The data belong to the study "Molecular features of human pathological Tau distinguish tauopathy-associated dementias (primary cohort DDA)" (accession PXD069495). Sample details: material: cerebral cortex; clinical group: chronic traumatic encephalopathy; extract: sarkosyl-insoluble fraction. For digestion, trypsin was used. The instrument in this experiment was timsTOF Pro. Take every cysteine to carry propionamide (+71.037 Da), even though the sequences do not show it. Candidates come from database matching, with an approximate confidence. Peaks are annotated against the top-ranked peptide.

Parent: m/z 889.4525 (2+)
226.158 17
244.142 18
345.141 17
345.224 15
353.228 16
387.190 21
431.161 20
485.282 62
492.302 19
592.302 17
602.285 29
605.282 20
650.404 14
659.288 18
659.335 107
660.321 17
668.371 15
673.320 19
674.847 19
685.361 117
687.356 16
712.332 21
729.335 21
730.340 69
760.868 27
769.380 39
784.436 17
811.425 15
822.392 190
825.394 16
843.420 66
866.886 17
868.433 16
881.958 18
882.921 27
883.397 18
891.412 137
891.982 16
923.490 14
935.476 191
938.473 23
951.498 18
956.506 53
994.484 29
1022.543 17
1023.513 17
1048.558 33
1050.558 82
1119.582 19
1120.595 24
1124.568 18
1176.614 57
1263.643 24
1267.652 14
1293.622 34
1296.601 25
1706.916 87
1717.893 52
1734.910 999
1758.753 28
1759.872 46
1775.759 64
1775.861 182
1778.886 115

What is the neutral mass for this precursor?
By the relation M = (m/z − 1.00728) × 2, M is 1776.890 Da.

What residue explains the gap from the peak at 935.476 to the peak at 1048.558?
gap=113.082; residue=leucine or isoleucine (L/I); residue mass=113.084

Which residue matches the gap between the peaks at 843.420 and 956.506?
Here the gap is 113.086, a match for leucine or isoleucine (L/I) with its residue mass of 113.084.

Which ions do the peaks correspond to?
ion	m/z
y4+	485.282
y5+	659.335
y6+	822.392
y7+	935.476
y8+	1048.558
y10+	1176.614
y11+	1263.643
y13++	760.868
b4+	387.190
b6+	602.285
b7+	659.288
b8+	730.340
b9+	843.420
b10+	956.506
b11+	1119.582
b12+	1293.622
y12-H2O++	687.356
b8-H2O+	712.332
b9-H2O+	825.394
internal SEQ	345.141
b11+ isotope	1120.595

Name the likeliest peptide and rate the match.
AVSEQSGAIIYCPVNR
Reliability: secure, 99%